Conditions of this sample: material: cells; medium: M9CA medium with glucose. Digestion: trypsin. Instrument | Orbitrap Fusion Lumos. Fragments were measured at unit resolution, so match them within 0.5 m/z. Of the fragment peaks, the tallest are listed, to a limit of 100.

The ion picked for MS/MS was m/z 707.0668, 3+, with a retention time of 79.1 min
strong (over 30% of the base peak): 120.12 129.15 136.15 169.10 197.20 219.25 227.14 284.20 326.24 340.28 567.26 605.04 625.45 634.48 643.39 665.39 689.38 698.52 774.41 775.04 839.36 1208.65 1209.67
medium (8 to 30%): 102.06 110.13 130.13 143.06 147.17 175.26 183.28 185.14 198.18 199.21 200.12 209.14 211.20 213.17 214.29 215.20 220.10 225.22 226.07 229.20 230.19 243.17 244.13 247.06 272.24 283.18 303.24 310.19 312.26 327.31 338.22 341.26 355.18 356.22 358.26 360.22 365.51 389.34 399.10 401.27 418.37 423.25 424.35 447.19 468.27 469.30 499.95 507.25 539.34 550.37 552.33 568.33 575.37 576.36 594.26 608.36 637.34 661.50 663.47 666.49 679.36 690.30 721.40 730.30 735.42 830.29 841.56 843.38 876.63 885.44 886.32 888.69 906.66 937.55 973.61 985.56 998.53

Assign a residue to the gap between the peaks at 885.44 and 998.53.
The residue mass of leucine or isoleucine (L/I) is 113.08, which matches the gap of 113.09.

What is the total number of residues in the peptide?
The peptide has 19 residues.

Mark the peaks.
147.17 y1 +K, 303.24 y3 +GV, 418.37 y4 +D, 643.39 y6 +PQ, 885.44 y8 +NK, 998.53 y9 +I, 499.95 y9²⁺, 1208.65 y11 +PI, 605.04 y11²⁺, 661.50 y12²⁺ +I, 774.41 y14²⁺ +PE, 839.36 y15²⁺ +E, 888.69 y16²⁺ +V, 247.06 b2 +FV, 129.15 y1-H2O, 219.25 a2, 120.12 imm F, 886.32 y8 isotope, 1209.67 y11 isotope

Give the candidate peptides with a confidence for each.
{"FVPVEPEIPIINKPQDGVK": 0.99}

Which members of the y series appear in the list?
y1, y3, y4, y6, y8, y9, y11, y12, y14, y15 and y16.

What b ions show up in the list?
b2.